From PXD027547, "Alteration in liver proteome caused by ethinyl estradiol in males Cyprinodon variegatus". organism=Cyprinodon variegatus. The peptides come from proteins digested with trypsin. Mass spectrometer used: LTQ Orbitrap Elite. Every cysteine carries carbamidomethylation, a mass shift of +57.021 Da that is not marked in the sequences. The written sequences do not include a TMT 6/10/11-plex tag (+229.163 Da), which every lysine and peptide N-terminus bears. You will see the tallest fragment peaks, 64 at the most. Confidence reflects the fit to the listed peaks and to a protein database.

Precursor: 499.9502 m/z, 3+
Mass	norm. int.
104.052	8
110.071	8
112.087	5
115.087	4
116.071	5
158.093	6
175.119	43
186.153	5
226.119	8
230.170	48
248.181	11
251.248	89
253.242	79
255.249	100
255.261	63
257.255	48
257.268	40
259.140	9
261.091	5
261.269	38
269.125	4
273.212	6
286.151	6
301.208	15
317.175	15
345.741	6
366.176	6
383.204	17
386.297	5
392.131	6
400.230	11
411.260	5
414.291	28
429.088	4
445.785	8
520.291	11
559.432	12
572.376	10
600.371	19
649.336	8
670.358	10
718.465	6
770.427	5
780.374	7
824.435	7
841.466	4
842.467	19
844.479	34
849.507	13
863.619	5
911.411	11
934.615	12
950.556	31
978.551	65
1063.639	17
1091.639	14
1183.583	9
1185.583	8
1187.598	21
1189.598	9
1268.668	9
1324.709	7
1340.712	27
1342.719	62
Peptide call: KMMEIMTR
ID confidence: confident, 99%
Other candidates: none in contention
PTMs: only the fixed ones
Monoisotopic mass: 1496.8283 Da
Explained intensity: 26%
Cleavages seen: 6 of 7
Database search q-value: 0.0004
Protein match: Small ribosomal subunit protein eS1 (RPS3A, A0A3Q2DBU0)
Location: 167-174
Measured neutral mass: 1496.829 Da
Residues the ladder does not order: M6-T7
What each peak is: imm(M) (104.052); imm(R-NH3) (112.087); y1-NH3+ (158.093); y1+ (175.119); cleaved tag (230.170); y2-NH3+ (259.140); y4+ (520.291); a1+ (559.432); y5+ (649.336); b2+ (718.465); y6+ (780.374); b3+ (849.507); y7+ (911.411); a4+ (950.556); b4+ (978.551); a5+ (1063.639); b5+ (1091.639)